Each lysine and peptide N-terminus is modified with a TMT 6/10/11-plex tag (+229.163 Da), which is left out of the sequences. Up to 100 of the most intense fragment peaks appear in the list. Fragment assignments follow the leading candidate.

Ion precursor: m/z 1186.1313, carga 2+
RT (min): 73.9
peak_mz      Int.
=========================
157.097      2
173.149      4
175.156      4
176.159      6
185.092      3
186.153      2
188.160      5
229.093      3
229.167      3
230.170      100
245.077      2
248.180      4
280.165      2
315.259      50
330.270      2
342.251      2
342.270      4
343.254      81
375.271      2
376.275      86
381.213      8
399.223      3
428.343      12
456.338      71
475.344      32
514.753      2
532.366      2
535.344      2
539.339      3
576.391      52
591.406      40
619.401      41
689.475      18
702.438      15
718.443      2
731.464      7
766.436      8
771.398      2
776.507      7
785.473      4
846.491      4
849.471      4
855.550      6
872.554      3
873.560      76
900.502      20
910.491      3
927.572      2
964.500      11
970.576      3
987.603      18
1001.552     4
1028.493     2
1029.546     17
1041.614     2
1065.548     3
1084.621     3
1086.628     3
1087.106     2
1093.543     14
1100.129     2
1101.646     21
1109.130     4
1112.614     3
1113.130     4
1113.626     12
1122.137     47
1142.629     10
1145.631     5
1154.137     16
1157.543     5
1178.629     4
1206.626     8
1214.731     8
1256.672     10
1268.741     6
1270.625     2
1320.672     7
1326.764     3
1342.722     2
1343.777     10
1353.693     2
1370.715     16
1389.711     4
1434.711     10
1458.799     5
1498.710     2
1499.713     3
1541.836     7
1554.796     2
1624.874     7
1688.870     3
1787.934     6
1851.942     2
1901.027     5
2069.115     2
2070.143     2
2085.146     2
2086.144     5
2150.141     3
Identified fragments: {"376.28": "y1", "475.34": "y2", "576.39": "y3", "689.48": "y4", "776.51": "y5", "873.56": "y6", "987.60": "y7", "1101.65": "y8", "1214.73": "y9", "1343.78": "y10", "1458.80": "y11", "343.25": "b1", "456.34": "b2", "619.40": "b3", "766.44": "b4", "1028.49": "b6", "1157.54": "b7", "1270.63": "b8", "1498.71": "b10", "855.55": "y6-18", "970.58": "y7-17", "1084.62": "y8-17", "1541.84": "y12-64", "1688.87": "y13-64", "1851.94": "y14-64", "702.44": "b4-64", "849.47": "b5-64", "964.50": "b6-64", "1093.54": "b7-64", "1206.63": "b8-64", "1320.67": "b9-64", "1434.71": "b10-64", "315.26": "a1", "428.34": "a2", "591.41": "a3", "1154.14": "prec-64^2", "157.10": "int. PS-28", "185.09": "int. PS", "229.09": "int. NN", "245.08": "int. DE", "399.22": "int. PSLT", "230.17": "cleaved tag", "1499.71": "b10 isotope"}
Suggested sequence: ILYM[+15.9949]M[+15.9949]DEINNPSLTVK - 0.99
Modifications: oxidation on M4 and oxidation on M5
Calculated monoisotopic mass: 2370.2581 Da
Explained intensity: 74%
Cleavages seen: 15 of 15
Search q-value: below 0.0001
Observed mass: 2370.248 Da

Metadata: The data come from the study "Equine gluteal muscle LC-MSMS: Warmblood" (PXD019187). Organism(s): Equus caballus. Recorded for this sample: strain: Warmblood; material: gluteus medius muscle; mixed groups: myofibrillar myopathy and control horses in one TMT10 set; extract: RIPA buffer protein extract, tryptic peptides. Digestion of the proteins employed trypsin. Measured on Q Exactive HF.